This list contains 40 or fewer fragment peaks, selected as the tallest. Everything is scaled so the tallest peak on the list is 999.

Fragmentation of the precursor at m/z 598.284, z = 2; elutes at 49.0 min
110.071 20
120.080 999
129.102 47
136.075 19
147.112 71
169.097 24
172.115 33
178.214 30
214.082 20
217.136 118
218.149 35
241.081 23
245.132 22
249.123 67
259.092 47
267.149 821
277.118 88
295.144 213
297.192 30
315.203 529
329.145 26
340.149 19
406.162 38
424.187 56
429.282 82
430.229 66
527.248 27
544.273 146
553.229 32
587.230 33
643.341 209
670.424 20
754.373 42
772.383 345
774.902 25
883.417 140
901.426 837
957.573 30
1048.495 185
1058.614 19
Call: FFEEVNDPAK - very high, 99%
Theoretical neutral mass: 1194.5557 Da; Explained intensity: 91%; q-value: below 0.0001; Protein match: Very long-chain specific acyl-CoA dehydrogenase, mitochondrial (ACADVL, P49748); Location: 112-121; Protein's organism: Homo sapiens
Annotated peaks: y_1+ 147.112 | y_2+ 218.149 | y_3+ 315.203 | y_4+ 430.229 | y_5+ 544.273 | y_6+ 643.341 | y_7+ 772.383 | y_8+ 901.426 | y_9+ 1048.495 | b_2+ 295.144 | b_3+ 424.187 | b_4+ 553.229 | y_1-H2O+ 129.102 | y_3-H2O+ 297.192 | y_5-NH3+ 527.248 | y_7-H2O+ 754.373 | y_8-H2O+ 883.417 | a_2+ 267.149 | int PA 169.097 | int EE-H2O 241.081 | int FE-CO 249.123 | int EE 259.092 | int FE 277.118 | int VND 329.145 | int FEE 406.162 | immonium F 120.080

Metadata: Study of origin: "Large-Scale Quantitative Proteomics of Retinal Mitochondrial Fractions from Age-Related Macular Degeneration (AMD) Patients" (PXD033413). Sample organism: Homo sapiens. Sample details: material: retinal pigment epithelium, organelle-enriched fraction; clinical group: no AMD (Minnesota Grading System stage 1). enzyme=trypsin. The peptides were measured on Orbitrap Fusion Lumos.